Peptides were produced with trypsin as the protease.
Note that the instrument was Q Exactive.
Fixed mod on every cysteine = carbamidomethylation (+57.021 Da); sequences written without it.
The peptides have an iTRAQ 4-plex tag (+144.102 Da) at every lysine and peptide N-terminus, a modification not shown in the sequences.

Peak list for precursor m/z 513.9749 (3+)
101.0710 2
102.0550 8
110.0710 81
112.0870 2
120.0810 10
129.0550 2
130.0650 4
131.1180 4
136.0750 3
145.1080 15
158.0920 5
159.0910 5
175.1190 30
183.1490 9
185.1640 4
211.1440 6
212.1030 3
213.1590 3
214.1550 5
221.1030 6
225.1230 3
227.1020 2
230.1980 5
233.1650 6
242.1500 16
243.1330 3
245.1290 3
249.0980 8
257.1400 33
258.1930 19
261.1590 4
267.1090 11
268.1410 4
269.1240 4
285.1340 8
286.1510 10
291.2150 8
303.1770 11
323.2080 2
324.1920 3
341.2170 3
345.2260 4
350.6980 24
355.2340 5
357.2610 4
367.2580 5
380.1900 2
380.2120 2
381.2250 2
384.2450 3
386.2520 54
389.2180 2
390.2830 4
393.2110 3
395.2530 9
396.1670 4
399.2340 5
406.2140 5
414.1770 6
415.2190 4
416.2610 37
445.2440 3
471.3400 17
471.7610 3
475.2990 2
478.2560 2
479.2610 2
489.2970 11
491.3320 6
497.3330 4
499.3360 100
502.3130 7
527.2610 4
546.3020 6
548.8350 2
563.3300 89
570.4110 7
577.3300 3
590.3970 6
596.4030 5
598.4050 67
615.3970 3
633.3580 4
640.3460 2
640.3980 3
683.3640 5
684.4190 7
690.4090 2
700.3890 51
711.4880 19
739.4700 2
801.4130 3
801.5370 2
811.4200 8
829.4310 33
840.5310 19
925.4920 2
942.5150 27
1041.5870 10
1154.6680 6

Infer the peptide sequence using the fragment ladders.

Converting the precursor at m/z 513.9749 (3+) to neutral mass gives 1538.903 Da.

From a start of water plus a proton (19.018), the y ions read from the C-terminal end:
y1 175.1190: +156.1012 = R
y2 303.1770: +128.0580 = Q
y3 416.2610: +113.0840 = L/I
y4 563.3300: +147.0690 = F
y5 700.3890: +137.0590 = H
y6 829.4310: +129.0420 = E
y7 942.5150: +113.0840 = L/I
y8 1041.5870: +99.0720 = V
y9 1154.6680: +113.0810 = L/I
Delta mass, final y ion to intact peptide (MH+): 385.24 = a gap that could be L/I + Q, after taking off the terminal +144.10

b series, N-terminal end first, starting from the mass of a proton (1.007):
b1 258.1930: +257.1857 = L/I with the terminal +144.10
b2 386.2520: +128.0590 = Q
b3 499.3360: +113.0840 = L/I
b4 598.4050: +99.0690 = V
b5 711.4880: +113.0830 = L/I
b6 840.5310: +129.0430 = E

The sequence assigned to this spectrum is LQLVLEHFLQR, and its computed mass is 1538.905 Da. Caveat: nothing in these steps tells L from I.

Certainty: 99%
Identified fragments: Q immonium = 101.0710 | E immonium = 102.0550 | H immonium = 110.0710 | R-NH3 immonium = 112.0870 | F immonium = 120.0810 | intact tag = 145.1080 | y1-NH3 = 158.0920 | y1 = 175.1190 | int LV-CO = 185.1640 | int LV = 213.1590 | int QL-CO = 214.1550 | int LE-H2O = 225.1230 | a1 = 230.1980 | int FL-CO = 233.1650 | int QL = 242.1500 | int LE = 243.1330 | int EH-H2O = 249.0980 | int HF-CO = 257.1400 | b1 = 258.1930 | int FL = 261.1590 | int EH = 267.1090 | int HF = 285.1340 | y2-NH3 = 286.1510 | y2 = 303.1770 | int QLV = 341.2170 | y5++ = 350.6980 | int LEH = 380.1900 | b2 = 386.2520 | int FLQ = 389.2180 | int EHF-H2O = 396.1670 | y3-NH3 = 399.2340 | y6-H2O++ = 406.2140 | int EHF = 414.1770 | y6++ = 415.2190 | y3 = 416.2610 | a3 = 471.3400 | y7++ = 471.7610 | int VLEH = 479.2610 | b7++ = 489.2970 | b3 = 499.3360 | int LEHF = 527.2610 | y4-NH3 = 546.3020 | y4 = 563.3300 | a4 = 570.4110 | b4 = 598.4050 | y10-NH3++ = 633.3580 | y5-NH3 = 683.3640 | y5 = 700.3890 | b5 = 711.4880 | y6-H2O = 811.4200 | y6 = 829.4310 | b6 = 840.5310 | y7-NH3 = 925.4920 | y7 = 942.5150 | y8 = 1041.5870 | y9 = 1154.6680